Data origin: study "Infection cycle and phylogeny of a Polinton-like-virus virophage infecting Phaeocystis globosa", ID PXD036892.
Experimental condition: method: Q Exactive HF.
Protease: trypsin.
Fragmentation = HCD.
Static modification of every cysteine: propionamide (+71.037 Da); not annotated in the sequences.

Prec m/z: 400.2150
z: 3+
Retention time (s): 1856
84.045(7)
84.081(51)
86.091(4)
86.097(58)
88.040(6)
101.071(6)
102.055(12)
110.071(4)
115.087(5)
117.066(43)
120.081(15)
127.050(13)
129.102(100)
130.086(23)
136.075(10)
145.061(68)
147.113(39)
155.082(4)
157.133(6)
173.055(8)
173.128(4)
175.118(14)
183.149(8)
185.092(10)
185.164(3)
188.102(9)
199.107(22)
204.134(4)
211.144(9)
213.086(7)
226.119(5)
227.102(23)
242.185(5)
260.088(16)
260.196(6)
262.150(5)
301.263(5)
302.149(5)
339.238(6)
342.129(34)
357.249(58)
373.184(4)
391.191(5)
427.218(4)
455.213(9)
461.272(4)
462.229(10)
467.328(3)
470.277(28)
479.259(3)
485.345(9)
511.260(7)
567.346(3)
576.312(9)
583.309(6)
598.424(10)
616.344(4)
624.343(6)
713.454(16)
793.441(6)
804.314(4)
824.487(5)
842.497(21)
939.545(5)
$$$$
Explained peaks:
147.11,y(1)
260.20,y(2)
357.25,y(3)
485.35,y(4)
598.42,y(5)
713.45,y(6)
842.50,y(7)
939.55,y(8)
470.28,y(8)(2+)
145.06,b(2)
260.09,b(3)
129.10,y(1)-H2O
130.09,y(1)-NH3
242.19,y(2)-H2O
339.24,y(3)-H2O
824.49,y(7)-H2O
461.27,y(8)-H2O(2+)
127.05,b(2)-H2O
117.07,a(2)
173.06,internal-GD
183.15,internal-PL-CO
185.09,internal-DP-CO
199.11,internal-PE-CO
211.14,internal-PL
213.09,internal-DP
227.10,internal-PE
342.13,internal-DPE
455.21,internal-PEDL
583.31,internal-PEDLK
84.05,imm E-H2O
84.08,imm K-NH3
86.10,imm L/I
88.04,imm D
102.06,imm E
Interpretation: SGDPEDLKPLK
Estimated probability: 99%
Chemical formula: C52H87N13O19; Theoretical neutral mass: 1197.6241 Da; Precursor error: -0.8 ppm; Matched intensity: 81%; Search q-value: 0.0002; Order not shown by the fragments: S1-G2